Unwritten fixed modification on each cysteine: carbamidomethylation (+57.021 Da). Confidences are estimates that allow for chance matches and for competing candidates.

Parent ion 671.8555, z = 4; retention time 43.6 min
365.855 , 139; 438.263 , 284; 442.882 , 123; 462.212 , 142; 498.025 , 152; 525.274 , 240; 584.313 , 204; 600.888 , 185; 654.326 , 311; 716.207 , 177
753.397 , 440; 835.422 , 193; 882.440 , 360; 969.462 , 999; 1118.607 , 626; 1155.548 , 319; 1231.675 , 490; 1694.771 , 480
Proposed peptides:
#1 AGGIGEVMPAHILLGIWSEVESPGHK: 90%
Mods: none; Formula: C121H190N32O35S; Calculated monoisotopic mass: 2683.3792 Da; Share of listed intensity explained: 49%; Bonds covered: 7 of 25
Interpreted peaks: 525.27 [y5+]; 584.31 [b7+]; 654.33 [y6+]; 753.40 [y7+]; 882.44 [y8+]; 969.46 [y9+]; 1155.55 [y10+]

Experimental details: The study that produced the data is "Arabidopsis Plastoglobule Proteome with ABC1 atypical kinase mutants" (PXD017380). Sample: Arabidopsis thaliana. Protein digestion was performed with trypsin. The instrument used was Q Exactive.